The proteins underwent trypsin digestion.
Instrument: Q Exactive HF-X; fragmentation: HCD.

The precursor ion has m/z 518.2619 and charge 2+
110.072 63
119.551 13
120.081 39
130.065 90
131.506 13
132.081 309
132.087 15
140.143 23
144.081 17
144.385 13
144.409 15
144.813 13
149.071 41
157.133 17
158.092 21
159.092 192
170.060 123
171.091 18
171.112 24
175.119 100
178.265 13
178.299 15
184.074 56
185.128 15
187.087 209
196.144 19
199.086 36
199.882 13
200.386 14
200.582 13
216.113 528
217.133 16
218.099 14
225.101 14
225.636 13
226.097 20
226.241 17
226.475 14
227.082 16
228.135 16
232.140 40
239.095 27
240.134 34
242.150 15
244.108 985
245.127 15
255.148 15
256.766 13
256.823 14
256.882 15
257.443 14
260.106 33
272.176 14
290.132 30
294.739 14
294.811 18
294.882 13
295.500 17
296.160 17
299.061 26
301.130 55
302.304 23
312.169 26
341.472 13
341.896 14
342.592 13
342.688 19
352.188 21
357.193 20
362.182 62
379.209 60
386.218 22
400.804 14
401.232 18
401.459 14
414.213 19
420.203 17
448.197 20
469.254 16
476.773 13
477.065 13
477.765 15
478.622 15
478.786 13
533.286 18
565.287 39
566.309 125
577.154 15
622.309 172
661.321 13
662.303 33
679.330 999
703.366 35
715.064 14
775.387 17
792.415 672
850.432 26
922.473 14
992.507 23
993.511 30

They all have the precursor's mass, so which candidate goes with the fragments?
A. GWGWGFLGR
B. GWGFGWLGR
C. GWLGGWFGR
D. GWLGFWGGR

C, GWLGGWFGR.

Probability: 99%
Fragment assignments: y1 = 175.119 | y2 = 232.140 | y3 = 379.209 | y4 = 565.287 | y5 = 622.309 | y6 = 679.330 | y7 = 792.415 | b2 = 244.108 | b3 = 357.193 | b4 = 414.213 | y1-NH3 = 158.092 | y3-NH3 = 362.182 | y6-NH3 = 662.303 | y7-NH3 = 775.387 | b2-H2O = 226.097 | a2 = 216.113 | a4 = 386.218 | internal LG = 171.112 | internal LGG = 228.135 | internal GGW = 301.130 | internal GGWF = 448.197 | F immonium = 120.081 | W immonium = 159.092